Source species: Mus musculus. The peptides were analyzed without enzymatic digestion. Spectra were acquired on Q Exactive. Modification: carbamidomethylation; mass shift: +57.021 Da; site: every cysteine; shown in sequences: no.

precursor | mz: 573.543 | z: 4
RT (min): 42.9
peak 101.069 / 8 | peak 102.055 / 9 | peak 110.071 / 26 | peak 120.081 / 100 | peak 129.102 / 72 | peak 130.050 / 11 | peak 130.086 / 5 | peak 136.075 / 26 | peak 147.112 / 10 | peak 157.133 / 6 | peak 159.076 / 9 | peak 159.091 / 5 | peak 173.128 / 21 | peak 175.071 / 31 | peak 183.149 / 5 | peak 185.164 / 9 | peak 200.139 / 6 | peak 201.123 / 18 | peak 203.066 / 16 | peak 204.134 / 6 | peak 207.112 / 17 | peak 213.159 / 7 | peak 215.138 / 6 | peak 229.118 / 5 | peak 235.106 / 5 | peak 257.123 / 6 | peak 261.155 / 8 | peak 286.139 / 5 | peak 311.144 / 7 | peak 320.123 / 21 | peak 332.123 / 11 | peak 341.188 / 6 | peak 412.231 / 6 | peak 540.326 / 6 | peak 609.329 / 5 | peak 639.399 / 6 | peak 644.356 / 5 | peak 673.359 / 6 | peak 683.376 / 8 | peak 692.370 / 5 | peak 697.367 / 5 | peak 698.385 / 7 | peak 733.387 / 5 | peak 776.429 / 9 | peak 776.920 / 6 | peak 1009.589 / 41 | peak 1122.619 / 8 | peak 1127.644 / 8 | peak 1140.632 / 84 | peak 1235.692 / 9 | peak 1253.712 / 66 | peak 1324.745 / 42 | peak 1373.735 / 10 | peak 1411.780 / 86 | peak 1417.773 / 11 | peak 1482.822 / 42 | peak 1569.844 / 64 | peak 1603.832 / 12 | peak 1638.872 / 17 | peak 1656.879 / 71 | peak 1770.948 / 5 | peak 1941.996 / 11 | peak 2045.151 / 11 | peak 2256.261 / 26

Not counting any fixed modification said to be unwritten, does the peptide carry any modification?
The answer is no.

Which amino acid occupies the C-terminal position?
Lysine (K)

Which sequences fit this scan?
1. DSFGDLSSASAIMGNAKVKAHGK - 99%

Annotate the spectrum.
  147.112 y(1)+
  204.134 y(2)+
  341.188 y(3)+
  412.231 y(4)+
  540.326 y(5)+
  639.399 y(6)+
  1009.589 y(10)+
  1140.632 y(11)+
  1253.712 y(12)+
  1324.745 y(13)+
  1411.780 y(14)+
  1482.822 y(15)+
  1569.844 y(16)+
  1656.879 y(17)+
  1941.996 y(20)+
  203.066 b(2)+
  129.102 y(1)-H2O+
  130.086 y(1)-NH3+
  733.387 y(15)-NH3++
  776.429 y(16)-H2O++
  776.920 y(16)-NH3++
  1638.872 y(17)-H2O+
  332.123 b(3)-H2O+
  175.071 a(2)+
  159.076 int. SA
  173.128 int. LS-CO
  200.139 int. AK
  201.123 int. LS
  207.112 int. SF-CO
  229.118 int. DL
  235.106 int. SF
  286.139 int. GDL
  320.123 int. FGD
  110.071 Imm-H
  120.081 Imm-F

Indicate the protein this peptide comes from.
Hemoglobin subunit beta-1 (Hbb-b1, P02088), residues 44 to 66 (other genes whose proteins hold it: 3).

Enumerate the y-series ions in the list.
y1, y2, y3, y4, y5, y6, y10, y11, y12, y13, y14, y15, y16, y17 and y20.

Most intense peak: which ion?
m/z 120.081 corresponds to Imm-F, i.e. the immonium ion of phenylalanine.